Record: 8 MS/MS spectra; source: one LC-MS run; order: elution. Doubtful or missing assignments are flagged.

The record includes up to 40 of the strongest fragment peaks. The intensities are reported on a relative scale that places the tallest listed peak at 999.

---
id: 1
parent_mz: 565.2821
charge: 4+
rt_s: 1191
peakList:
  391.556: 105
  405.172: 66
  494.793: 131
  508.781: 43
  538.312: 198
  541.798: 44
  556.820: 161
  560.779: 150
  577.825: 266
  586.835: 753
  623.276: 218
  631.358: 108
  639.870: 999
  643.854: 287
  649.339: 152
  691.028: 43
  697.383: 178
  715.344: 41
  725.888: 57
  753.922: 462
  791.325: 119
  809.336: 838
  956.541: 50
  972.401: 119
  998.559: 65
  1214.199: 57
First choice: ERVVDEGYNPSYGARPLRR plus an aluminium ion in place of three protons (+23.958 Da), site not determined (possible)
Matched peaks: 391.56 is y10+++; 405.17 is b7++; 494.79 is y8++; 538.31 is y9++; 560.78 is prec-H2O++++; 577.83 is y10-H2O++; 586.84 is y10++; 623.28 is b5; 643.85 is y11++; 791.33 is b7-H2O; 809.34 is b7; 972.40 is b8

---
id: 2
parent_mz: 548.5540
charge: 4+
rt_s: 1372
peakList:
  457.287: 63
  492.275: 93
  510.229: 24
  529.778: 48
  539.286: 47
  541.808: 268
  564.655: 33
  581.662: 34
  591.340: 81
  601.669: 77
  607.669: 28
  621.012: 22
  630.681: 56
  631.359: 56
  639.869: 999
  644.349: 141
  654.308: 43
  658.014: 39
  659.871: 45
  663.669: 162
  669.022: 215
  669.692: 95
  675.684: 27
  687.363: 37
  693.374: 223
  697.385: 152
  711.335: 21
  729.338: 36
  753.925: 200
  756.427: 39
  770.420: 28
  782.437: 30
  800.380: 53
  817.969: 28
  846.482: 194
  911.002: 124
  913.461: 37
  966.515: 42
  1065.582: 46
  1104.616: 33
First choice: [+57.0215]-LAEEGKLDPVVGRQPQIER (unlikely); else LAE[+57.0215]EGKLDPVVGRQPQIER (unlikely)
The doubt is over which residue is modified.
Matched peaks for the first candidate: 492.28 is y8++; 541.81 is y9++; 564.66 is y15+++; 591.34 is y10++; 607.67 is y16+++; 631.36 is y11-NH3++; 639.87 is y11++; 697.39 is y12++; 753.93 is y13++; 770.42 is y6; 817.97 is y14++; 846.48 is y15++; 911.00 is y16++; 913.46 is b8; 966.52 is y8-NH3; 1065.58 is y9-NH3

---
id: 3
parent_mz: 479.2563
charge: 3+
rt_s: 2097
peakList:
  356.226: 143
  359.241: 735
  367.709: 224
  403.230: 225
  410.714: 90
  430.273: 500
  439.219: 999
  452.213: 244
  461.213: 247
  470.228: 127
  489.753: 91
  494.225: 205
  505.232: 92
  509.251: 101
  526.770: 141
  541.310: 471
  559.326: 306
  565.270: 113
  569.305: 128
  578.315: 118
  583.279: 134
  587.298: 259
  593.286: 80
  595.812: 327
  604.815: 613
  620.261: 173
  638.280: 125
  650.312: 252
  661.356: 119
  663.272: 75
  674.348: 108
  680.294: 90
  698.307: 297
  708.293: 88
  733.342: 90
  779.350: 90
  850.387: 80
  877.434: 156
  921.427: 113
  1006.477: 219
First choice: GGIGVIQIDEAALR with an aluminium ion in place of three protons (+23.958 Da) (unlocalised) (probable)
Matched peaks: 359.24 is y3; 430.27 is y4; 470.23 is y8++; 526.77 is y9++; 541.31 is y5-H2O; 559.33 is y5; 595.81 is y11-H2O++; 604.82 is y11++; 661.36 is y12++; 680.29 is y6-H2O; 698.31 is y6; 877.43 is b9; 921.43 is y8-H2O; 1006.48 is b10

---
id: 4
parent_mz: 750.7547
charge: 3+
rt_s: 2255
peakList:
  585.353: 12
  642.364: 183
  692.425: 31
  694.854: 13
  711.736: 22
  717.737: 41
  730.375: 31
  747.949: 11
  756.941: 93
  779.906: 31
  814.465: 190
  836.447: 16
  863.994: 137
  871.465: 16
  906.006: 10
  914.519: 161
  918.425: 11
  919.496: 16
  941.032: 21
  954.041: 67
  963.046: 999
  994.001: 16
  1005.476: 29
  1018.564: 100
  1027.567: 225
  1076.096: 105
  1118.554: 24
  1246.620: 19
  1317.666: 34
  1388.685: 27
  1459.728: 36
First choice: VPEPTVDETIQILK[+57.0215]GLRER (possible); else VPEPTVDETIQILKGLRE[+57.0215]R (unlikely)
The doubt is over which residue is modified.
Matched peaks for the first candidate: 642.36 is y16+++; 692.43 is y11++; 747.95 is y12-H2O++; 756.94 is y12++; 814.47 is y13++; 863.99 is y14++; 906.01 is y15-NH3++; 914.52 is y15++; 954.04 is y16-H2O++; 963.05 is y16++; 1018.56 is y17-H2O++; 1027.57 is y17++; 1076.10 is y18++

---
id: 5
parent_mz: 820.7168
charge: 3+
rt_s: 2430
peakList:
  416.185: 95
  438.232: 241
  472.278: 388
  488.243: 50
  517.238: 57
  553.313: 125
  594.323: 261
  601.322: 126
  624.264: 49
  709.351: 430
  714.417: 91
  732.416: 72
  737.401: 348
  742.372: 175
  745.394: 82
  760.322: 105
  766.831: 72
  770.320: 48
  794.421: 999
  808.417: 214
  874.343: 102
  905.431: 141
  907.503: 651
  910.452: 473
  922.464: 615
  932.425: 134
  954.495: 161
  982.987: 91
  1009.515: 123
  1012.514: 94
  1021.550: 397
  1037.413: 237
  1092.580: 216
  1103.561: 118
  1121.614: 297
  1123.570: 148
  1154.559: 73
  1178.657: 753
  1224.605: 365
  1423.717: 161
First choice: SYSVADLNYPSFAVNVDGVGAYK, carrying an aluminium ion in place of three protons (+23.958 Da) at an undetermined site (possible)
Matched peaks: 438.23 is y4; 594.32 is y6; 709.35 is y7; 760.32 is b7; 808.42 is y8; 874.34 is b8; 905.43 is y9-NH3; 922.46 is y9; 1021.55 is y10; 1037.41 is b9; 1092.58 is y11; 1423.72 is y14

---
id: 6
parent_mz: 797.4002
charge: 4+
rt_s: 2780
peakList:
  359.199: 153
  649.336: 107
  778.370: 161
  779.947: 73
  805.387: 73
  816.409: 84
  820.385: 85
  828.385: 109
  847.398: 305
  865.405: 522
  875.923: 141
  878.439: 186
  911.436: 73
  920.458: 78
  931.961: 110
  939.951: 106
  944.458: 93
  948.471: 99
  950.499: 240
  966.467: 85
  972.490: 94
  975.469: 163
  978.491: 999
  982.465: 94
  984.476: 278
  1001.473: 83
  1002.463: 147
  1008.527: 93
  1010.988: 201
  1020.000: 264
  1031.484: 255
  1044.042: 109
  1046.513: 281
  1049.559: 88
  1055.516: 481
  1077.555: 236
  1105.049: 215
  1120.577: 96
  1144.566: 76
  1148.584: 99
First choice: LRYTDESLVAAAQLSYQYISDRFLPDK + an aluminium ion in place of three protons (+23.958 Da) (site open) (possible)
Matched peaks: 359.20 is y3; 649.34 is b5; 778.37 is b6; 828.39 is y13++; 847.40 is b7-H2O; 865.41 is b7; 875.92 is y14-H2O++; 939.95 is y15-H2O++; 950.50 is a8; 975.47 is y16-H2O++; 978.49 is b8; 984.48 is y16++; 1001.47 is y8; 1010.99 is y17-H2O++; 1020.00 is y17++; 1046.51 is y18-H2O++; 1049.56 is a9; 1055.52 is y18++; 1077.56 is b9; 1105.05 is y19++; 1148.58 is b10

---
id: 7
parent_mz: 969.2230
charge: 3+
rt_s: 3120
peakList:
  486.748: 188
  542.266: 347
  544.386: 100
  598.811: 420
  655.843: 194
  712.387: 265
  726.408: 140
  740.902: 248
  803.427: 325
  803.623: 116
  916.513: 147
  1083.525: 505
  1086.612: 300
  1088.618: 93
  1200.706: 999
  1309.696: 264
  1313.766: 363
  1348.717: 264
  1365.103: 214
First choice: LGHNFVGTEQILLGLIGEGTGIAAK[+57.0215]VLK (unlikely)
Matched peaks: 542.27 is b10++; 544.39 is y4; 598.81 is b11++; 1083.53 is b10; 1200.71 is y12; 1309.70 is b12; 1313.77 is y13

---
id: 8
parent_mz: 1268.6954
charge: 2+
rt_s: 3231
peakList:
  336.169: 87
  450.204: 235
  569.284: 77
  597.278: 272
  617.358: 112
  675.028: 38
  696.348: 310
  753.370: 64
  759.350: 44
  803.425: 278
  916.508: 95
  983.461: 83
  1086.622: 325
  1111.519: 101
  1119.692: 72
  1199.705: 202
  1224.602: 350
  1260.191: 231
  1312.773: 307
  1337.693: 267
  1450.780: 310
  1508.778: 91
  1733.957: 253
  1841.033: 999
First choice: [+27.9949]-LGHNFVGTEQILLGLIGEGTGIAAK (probable)
Theoretical neutral mass: 2535.3697 Da | Bond coverage: 13 of 24
Matched peaks: 336.17 is b3; 450.20 is b4; 569.28 is a5; 597.28 is b5; 617.36 is y7; 696.35 is b6; 753.37 is b7; 803.43 is y9; 916.51 is y10; 983.46 is b9; 1086.62 is y12; 1111.52 is b10; 1199.71 is y13; 1224.60 is b11; 1260.19 is prec-NH3++; 1312.77 is y14; 1337.69 is b12; 1450.78 is b13; 1733.96 is b16; 1841.03 is y19

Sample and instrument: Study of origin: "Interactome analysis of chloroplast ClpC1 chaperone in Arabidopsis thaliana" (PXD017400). Organism(s): Arabidopsis thaliana. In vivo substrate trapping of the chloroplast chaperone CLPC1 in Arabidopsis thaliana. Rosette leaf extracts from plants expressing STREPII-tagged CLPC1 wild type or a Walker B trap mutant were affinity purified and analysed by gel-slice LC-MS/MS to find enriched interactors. Conditions of this sample: material: rosette leaf, StrepTactin affinity eluate. Digested with trypsin. For these measurements the instrument was Q Exactive.